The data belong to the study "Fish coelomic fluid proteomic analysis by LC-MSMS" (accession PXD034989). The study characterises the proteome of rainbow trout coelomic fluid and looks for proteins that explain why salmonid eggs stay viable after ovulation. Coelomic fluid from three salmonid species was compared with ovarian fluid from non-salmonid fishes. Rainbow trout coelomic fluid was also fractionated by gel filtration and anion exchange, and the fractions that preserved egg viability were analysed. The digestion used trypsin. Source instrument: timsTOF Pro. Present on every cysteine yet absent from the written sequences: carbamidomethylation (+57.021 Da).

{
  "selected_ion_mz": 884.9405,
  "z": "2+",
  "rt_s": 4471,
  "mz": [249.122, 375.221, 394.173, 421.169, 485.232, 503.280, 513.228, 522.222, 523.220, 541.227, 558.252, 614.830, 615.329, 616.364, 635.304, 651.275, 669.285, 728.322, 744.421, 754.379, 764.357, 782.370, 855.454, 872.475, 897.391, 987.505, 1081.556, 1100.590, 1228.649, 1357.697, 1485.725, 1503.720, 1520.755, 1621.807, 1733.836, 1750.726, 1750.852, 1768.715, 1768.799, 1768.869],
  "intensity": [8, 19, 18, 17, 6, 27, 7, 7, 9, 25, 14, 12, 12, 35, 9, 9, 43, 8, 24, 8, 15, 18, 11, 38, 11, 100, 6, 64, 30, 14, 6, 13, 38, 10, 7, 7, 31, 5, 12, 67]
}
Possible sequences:
1) FTYEQIDQQLQDLK (prob. 0.99)
Molecular formula: C79H121N19O27; Calculated mass: 1767.8679 Da; Precursor error: -0.8 ppm; Cleavages seen: 11 of 13; Protein match: Uncharacterized protein LOC113057291 (LOC113057291, A0A6P6LAH0)
Identified fragments: b2 = 249.12 | y3 = 375.22 | b3-H2O = 394.17 | internal YEQ = 421.17 | internal QIDQ = 485.23 | y4 = 503.28 | a4 = 513.23 | b4-H2O = 523.22 | b4 = 541.23 | y10++ = 614.83 | y10++ iso1 = 615.33 | y5 = 616.36 | b5-H2O = 651.28 | b5 = 669.29 | y6 = 744.42 | b6-H2O = 764.36 | b6 = 782.37 | y7-NH3 = 855.45 | y7 = 872.48 | b7 = 897.39 | y8 = 987.51 | y9 = 1100.59 | y10 = 1228.65 | y11 = 1357.70 | y12-NH3 = 1503.72 | y12 = 1520.76 | y13 = 1621.81 | p = 1768.87